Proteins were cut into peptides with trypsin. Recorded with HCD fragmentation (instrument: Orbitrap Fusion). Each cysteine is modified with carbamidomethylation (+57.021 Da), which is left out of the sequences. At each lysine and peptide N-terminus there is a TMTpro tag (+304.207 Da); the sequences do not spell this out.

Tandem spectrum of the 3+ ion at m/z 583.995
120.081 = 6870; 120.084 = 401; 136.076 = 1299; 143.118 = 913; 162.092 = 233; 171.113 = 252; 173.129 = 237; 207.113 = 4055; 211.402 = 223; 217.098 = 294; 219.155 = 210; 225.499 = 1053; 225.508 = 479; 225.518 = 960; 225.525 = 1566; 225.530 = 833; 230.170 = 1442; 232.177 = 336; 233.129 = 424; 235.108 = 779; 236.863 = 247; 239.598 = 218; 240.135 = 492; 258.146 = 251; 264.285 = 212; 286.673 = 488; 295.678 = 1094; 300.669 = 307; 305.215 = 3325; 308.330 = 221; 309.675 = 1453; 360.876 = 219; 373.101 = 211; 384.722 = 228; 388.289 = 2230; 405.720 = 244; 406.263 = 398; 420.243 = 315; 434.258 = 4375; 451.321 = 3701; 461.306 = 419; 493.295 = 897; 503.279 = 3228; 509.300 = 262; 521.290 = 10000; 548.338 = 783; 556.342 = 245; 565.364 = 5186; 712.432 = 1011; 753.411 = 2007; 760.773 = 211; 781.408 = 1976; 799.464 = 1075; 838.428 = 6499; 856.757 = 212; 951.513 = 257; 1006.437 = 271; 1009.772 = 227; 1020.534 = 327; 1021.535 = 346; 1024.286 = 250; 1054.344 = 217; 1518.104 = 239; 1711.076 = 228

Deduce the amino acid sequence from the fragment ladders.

For the precursor at m/z 583.995 in charge state 3+, the neutral mass is 1748.963 Da.

y ladder as read from the C-terminus, with water plus a proton (19.018) as the base:
y1 451.321: +432.303 = K(+304.21)
y2 565.364: +114.043 = N
y3 712.432: +147.068 = F
y4 799.464: +87.032 = S
Step from the last y ion to MH+: 950.51 = a gap (residues unknown)

Reading from the N-terminal end, the b series starts at a proton (1.007):
b1 434.258: +433.251 = E with the terminal +304.21
b2 521.290: +87.032 = S
b4 781.408: +260.118 = a gap (could be L/I + M(+15.99), or P + Y, in either order)
b5 838.428: +57.020 = G
b6 951.513: +113.085 = L/I

So far the sequence reads ES<260.118>GLSFNK, with masses in place of the unread parts. Mass does not tell L from I, so L stands for either.

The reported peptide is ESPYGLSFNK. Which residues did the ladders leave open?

The gap of 260.118 is PY, calculated 260.116.
Its calculated mass is 1748.959 Da, and the precursor gives 1748.963.

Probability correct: 99%
Ions assigned: 120.08: immonium F | 136.08: immonium Y | 143.12: int(GL-CO) | 171.11: int(GL) | 207.11: int(SF-CO) | 217.10: int(SF-H2O) | 235.11: int(SF) | 240.14: int(GLS-H2O) | 258.15: int(GLS) | 305.22: intact tag | 406.26: a1 | 434.26: b1 | 451.32: y1 | 493.30: a2 | 503.28: b2-H2O | 521.29: b2 | 548.34: y2-NH3 | 565.36: y2 | 712.43: y3 | 753.41: a4 | 781.41: b4 | 799.46: y4 | 838.43: b5 | 951.51: b6 | 1020.53: b7-H2O | 1021.54: b7-H2O M+1